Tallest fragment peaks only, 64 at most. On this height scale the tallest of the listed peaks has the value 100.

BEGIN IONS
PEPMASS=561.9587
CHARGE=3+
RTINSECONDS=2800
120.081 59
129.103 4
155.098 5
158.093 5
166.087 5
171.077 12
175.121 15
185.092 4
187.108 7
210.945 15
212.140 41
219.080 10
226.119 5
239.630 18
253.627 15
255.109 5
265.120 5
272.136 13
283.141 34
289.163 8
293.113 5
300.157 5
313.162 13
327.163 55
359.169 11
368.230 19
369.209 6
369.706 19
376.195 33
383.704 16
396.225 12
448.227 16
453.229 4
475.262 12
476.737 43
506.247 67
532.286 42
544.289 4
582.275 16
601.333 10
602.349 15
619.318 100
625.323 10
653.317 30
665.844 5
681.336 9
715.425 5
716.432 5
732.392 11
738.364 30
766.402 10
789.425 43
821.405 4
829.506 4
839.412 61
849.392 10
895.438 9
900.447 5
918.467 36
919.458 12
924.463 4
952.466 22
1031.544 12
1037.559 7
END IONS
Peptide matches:
- DRPHFLEGLSGVSGGR, probability 0.99
Modifications: none
Calculated mass: 1682.8489 Da
Precursor mass error: +3.2 ppm
Cleavages seen: 12 of 15
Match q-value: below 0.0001
From protein: GlcG protein (BruAb1_1757, Q57BA9)
Taxon: Brucella abortus
Fragment assignments:
imm F: 120.081
y1-NH3: 158.093
y1: 175.121
int. VS: 187.108
b4 2+: 253.627
b2-NH3: 255.109
b2: 272.136
y3: 289.163
int. LEG: 300.157
b5 2+: 327.163
y4-NH3: 359.169
y4: 376.195
b6 2+: 383.704
b7 2+: 448.227
y5: 475.262
b8 2+: 476.737
b4: 506.247
y6: 532.286
y7: 619.318
a5: 625.323
b5: 653.317
int. PHFLEG: 681.336
b6: 766.402
y9: 789.425
b7: 895.438
y10: 918.467
b8: 952.466
y11: 1031.544

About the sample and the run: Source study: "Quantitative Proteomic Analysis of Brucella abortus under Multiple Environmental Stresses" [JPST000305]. The material is from Brucella abortus. Conditions of this sample: strain: 104-M; material: cells. Digestion: trypsin. The instrument was Q Exactive.